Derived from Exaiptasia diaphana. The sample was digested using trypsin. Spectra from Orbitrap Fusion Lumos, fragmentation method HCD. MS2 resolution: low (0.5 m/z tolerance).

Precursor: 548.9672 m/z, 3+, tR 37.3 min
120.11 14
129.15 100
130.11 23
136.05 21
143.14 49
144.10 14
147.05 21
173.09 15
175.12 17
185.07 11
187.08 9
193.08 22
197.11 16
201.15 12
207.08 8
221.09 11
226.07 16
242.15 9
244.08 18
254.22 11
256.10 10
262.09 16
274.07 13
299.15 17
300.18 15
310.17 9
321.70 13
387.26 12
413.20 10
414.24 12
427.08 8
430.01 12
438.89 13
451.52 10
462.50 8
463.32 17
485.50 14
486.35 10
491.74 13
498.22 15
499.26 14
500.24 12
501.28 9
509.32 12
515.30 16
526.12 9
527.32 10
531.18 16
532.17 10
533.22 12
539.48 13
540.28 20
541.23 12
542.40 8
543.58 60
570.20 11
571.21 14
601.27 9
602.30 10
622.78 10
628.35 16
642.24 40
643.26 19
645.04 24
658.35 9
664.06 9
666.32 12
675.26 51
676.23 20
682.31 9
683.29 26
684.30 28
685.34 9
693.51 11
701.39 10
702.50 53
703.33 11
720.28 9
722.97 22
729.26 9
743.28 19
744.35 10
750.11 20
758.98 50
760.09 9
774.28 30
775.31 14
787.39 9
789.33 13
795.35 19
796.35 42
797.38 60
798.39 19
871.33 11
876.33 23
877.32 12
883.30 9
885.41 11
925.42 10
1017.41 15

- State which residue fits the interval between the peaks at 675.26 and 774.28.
  Taking the difference yields 99.02, in agreement with valine (V), residue mass 99.07.

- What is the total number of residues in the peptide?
  It has 15 residues.

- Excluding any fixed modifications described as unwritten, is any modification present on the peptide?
  No, none.

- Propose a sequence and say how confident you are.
  KIDSAIDKVGEQVDK
P(correct): 99%

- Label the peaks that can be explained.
  147.05 → y1
262.09 → y2
675.26 → y6
774.28 → y7
1017.41 → y9
509.32 → y9^2+
645.04 → y12^2+
702.50 → y13^2+
758.98 → y14^2+
242.15 → b2
515.30 → b5
628.35 → b6
743.28 → b7
871.33 → b8
129.15 → y1-H2O
601.27 → y11^2+ or y5-NH3
750.11 → b14^2+ or y14-H2O^2+
676.23 → y6 isotope
744.35 → b7 isotope
775.31 → y7 isotope

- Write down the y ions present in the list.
  y1, y2, y6, y7, y9, y12, y13 and y14.